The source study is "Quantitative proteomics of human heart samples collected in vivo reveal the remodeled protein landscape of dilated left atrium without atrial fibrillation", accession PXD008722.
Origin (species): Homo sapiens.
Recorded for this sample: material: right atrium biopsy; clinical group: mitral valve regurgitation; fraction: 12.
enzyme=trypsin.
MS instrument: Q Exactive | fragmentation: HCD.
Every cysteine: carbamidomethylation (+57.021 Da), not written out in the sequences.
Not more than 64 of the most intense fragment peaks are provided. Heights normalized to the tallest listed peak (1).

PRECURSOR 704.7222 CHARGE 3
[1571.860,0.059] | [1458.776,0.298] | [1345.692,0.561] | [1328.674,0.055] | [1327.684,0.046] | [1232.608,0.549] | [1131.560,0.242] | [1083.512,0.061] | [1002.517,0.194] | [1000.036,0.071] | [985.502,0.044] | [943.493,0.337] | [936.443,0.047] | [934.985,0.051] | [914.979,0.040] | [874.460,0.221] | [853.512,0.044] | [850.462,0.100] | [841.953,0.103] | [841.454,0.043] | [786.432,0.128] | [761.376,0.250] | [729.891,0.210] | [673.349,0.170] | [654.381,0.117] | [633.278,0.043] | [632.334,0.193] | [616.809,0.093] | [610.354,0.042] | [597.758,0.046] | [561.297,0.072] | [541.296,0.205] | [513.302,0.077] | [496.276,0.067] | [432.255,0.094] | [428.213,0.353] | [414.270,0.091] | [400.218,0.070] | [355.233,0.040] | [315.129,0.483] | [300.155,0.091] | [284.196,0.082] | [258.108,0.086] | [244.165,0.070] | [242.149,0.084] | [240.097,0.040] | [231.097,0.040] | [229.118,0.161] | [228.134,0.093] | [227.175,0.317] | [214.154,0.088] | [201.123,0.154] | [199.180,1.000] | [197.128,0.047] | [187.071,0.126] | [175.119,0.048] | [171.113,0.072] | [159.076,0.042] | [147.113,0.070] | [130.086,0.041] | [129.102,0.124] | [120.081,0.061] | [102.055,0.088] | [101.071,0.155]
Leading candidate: LLGEQIILTEQLEAEREK
Confidence: confident, 99%
PTMs: none | Calculated monoisotopic mass: 2111.1474 Da | Precursor mass error: -1.2 ppm | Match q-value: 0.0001 | Precursor neutral mass: 2111.145 Da
Peak annotations: 101.071 is imm(Q), 102.055 is imm(E), 129.102 is y1-H2O, 130.086 is y1-NH3, 147.113 is y1, 159.076 is int. GE-CO, 171.113 is int. LG, 187.071 is int. GE, 199.180 is a2, 214.154 is int. QI-CO, 227.175 is b2, 231.097 is int. TE, 240.097 is int. EQ-H2O, 242.149 is int. QI, 258.108 is int. EQ, 284.196 is b3, 300.155 is int. LGE, 315.129 is int. GEQ, 355.233 is int. QII, 428.213 is int. LGEQ, 432.255 is y3, 513.302 is a5, 541.296 is b5, 561.297 is y4, 616.809 is y10(2+), 632.334 is y5, 654.381 is b6, 673.349 is y11(2+), 729.891 is y12(2+), 761.376 is y6, 786.432 is y13(2+), 841.454 is y14-H2O(2+), 841.953 is y14-NH3(2+), 850.462 is y14(2+), 874.460 is y7, 914.979 is y15(2+), 934.985 is y16-NH3(2+), 943.493 is y16(2+), 1000.036 is y17(2+), 1002.517 is y8, 1131.560 is y9, 1232.608 is y10, 1327.684 is y11-H2O, 1328.674 is y11-NH3, 1345.692 is y11, 1458.776 is y12, 1571.860 is y13